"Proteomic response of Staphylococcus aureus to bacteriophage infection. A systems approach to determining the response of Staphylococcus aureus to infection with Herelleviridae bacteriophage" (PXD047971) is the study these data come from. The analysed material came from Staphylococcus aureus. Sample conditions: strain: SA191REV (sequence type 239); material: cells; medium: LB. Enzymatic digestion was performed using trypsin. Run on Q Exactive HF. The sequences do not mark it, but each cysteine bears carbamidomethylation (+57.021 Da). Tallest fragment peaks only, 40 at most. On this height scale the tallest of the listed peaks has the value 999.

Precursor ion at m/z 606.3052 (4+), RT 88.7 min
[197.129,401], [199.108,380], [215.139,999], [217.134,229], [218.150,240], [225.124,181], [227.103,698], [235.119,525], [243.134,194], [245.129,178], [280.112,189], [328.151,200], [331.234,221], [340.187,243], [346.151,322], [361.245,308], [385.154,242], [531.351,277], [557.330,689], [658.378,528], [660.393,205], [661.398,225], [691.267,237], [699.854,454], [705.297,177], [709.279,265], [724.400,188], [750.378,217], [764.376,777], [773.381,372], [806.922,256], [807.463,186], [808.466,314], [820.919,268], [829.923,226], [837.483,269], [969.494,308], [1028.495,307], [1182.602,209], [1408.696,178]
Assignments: 1028.50 (y10)
Candidates, best first:
1. QAVPLMNPEAPFVGTGMEHVAAR | tentative
Likely interfering peptide: ELCFEGITLK [z=2] - 243.13 (b2); 361.25 (y3); 531.35 (y5); 660.39 (y6); 807.46 (y7)